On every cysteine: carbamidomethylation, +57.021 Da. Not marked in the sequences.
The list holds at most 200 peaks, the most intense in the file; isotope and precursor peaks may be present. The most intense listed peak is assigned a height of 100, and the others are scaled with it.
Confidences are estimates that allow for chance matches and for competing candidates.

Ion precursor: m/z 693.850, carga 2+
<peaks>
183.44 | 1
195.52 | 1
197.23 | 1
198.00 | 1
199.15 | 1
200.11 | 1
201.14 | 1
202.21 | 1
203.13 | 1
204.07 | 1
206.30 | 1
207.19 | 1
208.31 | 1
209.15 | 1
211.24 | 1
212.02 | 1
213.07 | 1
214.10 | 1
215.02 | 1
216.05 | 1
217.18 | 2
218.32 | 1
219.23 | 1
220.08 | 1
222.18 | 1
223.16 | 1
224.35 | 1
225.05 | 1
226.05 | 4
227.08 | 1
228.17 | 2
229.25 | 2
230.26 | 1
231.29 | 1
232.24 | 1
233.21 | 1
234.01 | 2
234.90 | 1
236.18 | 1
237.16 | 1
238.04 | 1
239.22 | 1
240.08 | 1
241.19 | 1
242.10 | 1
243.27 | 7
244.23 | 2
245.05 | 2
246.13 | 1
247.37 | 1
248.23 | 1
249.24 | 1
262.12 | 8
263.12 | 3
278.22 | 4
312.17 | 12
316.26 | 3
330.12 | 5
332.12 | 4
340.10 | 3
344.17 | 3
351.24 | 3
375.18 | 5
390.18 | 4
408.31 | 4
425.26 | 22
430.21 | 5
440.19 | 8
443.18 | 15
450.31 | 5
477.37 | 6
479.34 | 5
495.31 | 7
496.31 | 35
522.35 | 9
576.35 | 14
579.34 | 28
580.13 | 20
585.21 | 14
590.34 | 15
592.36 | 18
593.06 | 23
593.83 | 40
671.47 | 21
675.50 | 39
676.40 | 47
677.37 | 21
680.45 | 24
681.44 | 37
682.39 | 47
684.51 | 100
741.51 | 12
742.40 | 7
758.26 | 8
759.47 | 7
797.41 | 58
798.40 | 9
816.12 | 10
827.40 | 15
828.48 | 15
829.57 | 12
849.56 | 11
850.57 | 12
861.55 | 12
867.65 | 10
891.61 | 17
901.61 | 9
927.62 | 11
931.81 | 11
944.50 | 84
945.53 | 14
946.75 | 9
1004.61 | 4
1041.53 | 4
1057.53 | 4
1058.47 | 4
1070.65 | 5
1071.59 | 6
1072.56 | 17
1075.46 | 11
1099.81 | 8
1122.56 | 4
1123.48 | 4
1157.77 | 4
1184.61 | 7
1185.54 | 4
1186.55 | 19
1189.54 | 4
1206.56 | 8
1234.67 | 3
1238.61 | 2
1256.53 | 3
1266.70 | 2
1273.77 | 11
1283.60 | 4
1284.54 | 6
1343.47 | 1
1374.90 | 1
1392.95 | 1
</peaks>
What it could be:
- ISNQFDWALMR[Label:13C(6)] (confidence 99%)
Mods: a heavy SILAC label on R11; Calculated monoisotopic mass: 1385.6857 Da; Explained intensity: 43%; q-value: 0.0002; Precursor neutral mass: 1385.685 Da; Order not fixed by the main ion series: A8-L9
Interpreted peaks: y2 (312.17) | y3-NH3 (408.31) | y3 or b4-H2O (425.26) | b4 (443.18) | y4-NH3 (479.34) | y4 (496.31) | b5 (590.34) | y9^2+ (593.83) | y5 (682.39) | precursor-H2O^2+ (684.51) | y6 (797.41) | y6 isotope (798.40) | y7 (944.50) | y7 isotope (945.53) | b9-H2O (1057.53) | y8 (1072.56) | b9 (1075.46) | y9 (1186.55) | b10-NH3 (1189.54) | b10 (1206.56) | y10-NH3 (1256.53) | y10 (1273.77)

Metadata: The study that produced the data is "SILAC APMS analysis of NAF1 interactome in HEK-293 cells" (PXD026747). The sample was sourced from Homo sapiens. Recorded for this sample: strain: Flp-In T-REx 293; material: cells; time: 3 h induction. Proteolysis: trypsin. Mass spectrometer: LTQ Orbitrap Elite. Fragments were measured at unit resolution, so match them within 0.5 m/z.